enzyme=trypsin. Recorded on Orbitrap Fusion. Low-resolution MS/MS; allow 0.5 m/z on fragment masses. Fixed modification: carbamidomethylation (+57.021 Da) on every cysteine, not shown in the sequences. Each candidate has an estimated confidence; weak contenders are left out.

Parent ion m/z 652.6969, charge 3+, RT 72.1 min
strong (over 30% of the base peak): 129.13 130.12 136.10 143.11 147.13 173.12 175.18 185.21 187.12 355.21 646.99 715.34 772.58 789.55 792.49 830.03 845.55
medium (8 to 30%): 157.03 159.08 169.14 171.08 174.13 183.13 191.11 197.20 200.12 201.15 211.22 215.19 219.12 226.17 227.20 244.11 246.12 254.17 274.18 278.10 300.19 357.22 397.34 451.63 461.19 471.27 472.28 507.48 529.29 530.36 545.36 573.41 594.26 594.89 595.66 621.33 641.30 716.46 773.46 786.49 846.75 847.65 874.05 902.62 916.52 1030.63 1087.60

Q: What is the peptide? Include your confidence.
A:
1) EGLLDKLGVELTDRGNVK [99%]

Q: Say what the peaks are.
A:
129.13: y1-H2O
147.13: y1
159.08: a2
169.14: b2-H2O
187.12: b2
246.12: y2
300.19: b3
573.41: y5
594.26: y11^2
646.99: precursor-H2O^3
715.34: y13^2
772.58: y14^2
789.55: y7
902.62: y8

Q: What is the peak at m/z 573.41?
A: Peak at m/z 573.41, assigned y5: the last 5 residues (RGNVK), charge 1+.